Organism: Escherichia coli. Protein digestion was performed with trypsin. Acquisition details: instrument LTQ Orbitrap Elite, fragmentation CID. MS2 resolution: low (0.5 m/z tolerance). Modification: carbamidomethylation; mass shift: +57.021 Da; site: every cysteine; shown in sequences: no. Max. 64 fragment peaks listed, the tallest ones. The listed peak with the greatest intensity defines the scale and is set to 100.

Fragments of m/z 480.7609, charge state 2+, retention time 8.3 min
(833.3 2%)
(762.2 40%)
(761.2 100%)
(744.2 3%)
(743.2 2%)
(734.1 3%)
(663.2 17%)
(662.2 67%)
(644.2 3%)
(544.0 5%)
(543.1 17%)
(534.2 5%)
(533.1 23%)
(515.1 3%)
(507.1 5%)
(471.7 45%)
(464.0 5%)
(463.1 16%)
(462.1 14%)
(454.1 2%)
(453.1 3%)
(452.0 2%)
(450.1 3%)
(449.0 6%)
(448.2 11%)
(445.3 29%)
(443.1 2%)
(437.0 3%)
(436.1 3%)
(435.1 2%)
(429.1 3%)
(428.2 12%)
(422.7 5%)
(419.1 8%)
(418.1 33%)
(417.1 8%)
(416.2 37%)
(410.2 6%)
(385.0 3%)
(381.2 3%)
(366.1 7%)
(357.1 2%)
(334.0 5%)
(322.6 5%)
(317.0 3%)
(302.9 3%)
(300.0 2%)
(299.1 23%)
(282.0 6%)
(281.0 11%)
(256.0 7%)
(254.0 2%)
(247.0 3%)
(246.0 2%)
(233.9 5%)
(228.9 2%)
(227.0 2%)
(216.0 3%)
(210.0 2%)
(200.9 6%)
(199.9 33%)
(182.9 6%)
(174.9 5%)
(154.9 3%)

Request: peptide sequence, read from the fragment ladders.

Precursor m/z 480.7609 at 2+ works out to 959.507 Da neutral mass.

y-ion series, C-terminus onward, starting at 19.018 (water plus a proton):
y1 174.9: +155.9 = R
y2 246.0: +71.1 = A
y3 317.0: +71.0 = A
y4 418.1: +101.1 = T
y5 533.1: +115.0 = D
y6 662.2: +129.1 = E
y7 761.2: +99.0 = V
Interval from the last y ion to the full peptide (MH+): 199.3 = a gap consistent with A + K/Q

From the N-terminus, the b series, with one proton (1.007) as its origin:
b2 199.9: +198.9 = a gap consistent with A + K/Q
b3 299.1: +99.2 = V
b4 428.2: +129.1 = E
b5 543.1: +114.9 = D

Together the steps give [gap 198.9]VEDTAAR, with each open stretch written as its mass.

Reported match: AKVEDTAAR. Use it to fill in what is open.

Gap 198.9 -> AK (199.132)
The peptide's calculated mass is 959.504 Da.

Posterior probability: 0.99
Interpreted peaks: 174.9 is y1 | 182.9 is b2-NH3 | 199.9 is b2 | 246.0 is y2 | 281.0 is b3-H2O | 299.1 is b3 | 317.0 is y3 | 410.2 is b4-H2O | 418.1 is y4 | 419.1 is y4 iso1 | 428.2 is b4 | 429.1 is b4 iso1 | 445.3 is y8++ | 471.7 is precursor-H2O++ | 533.1 is y5 | 534.2 is y5 iso1 | 543.1 is b5 | 544.0 is b5 iso1 | 662.2 is y6 | 663.2 is y6 iso1 | 743.2 is y7-H2O | 761.2 is y7 | 762.2 is y7 iso1